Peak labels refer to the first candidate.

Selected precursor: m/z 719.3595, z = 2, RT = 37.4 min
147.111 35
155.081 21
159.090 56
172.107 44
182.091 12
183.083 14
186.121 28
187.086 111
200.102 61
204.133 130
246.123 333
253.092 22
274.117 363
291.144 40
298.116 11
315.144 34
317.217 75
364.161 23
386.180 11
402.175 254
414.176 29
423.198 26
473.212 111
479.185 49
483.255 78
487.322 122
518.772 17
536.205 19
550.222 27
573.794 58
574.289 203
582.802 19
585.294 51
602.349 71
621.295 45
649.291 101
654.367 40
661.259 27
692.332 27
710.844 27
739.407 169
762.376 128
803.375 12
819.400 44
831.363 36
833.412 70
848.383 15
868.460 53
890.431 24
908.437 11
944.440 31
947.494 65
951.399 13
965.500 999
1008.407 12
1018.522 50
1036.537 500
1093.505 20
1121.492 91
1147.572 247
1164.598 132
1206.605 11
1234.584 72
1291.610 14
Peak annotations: y1 (147.11) | y2 (204.13) | y3 (317.22) | y5 (487.32) | y6 (602.35) | y7 (739.41) | y9 (965.50) | y9^2+ (483.26) | y10 (1036.54) | y10^2+ (518.77) | y11 (1164.60) | y11^2+ (582.80) | b2 (274.12) | b3 (402.18) | b4 (473.21) | b8 (951.40) | b9 (1008.41) | b10 (1121.49) | b11 (1234.58) | b12 (1291.61) | y2-18 (186.12) | y9-18 (947.49) | y10-18 (1018.52) | y11-17 (1147.57) | y11-18^2+ (573.79) | y11-17^2+ (574.29) | a2 (246.12) | a10 (1093.51) | precursor-17^2+ (710.84) | internal-QA-28 (172.11) | internal-QA (200.10) | internal-HD (253.09) | internal-WQ (315.14) | internal-PEH (364.16) | internal-WQA (386.18) | internal-HDGL (423.20) | internal-PEHD (479.19) | internal-PEHDG (536.21) | internal-PEHDGL (649.29) | imm. W (159.09)
Proposed peptide: SWQAPEHDGLLGK
Estimated probability: 99%
Modifications: none
Elemental formula: C64H96N18O20
Intensity explained: 84%
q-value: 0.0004
Neutral mass: 1436.704 Da
Stretches of unproven order: S1-W2, P5-E6

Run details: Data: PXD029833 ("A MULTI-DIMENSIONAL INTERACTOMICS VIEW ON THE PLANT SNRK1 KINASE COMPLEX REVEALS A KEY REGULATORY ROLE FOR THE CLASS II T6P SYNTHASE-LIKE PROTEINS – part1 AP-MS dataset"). The sample was taken from Arabidopsis thaliana. enzyme=trypsin.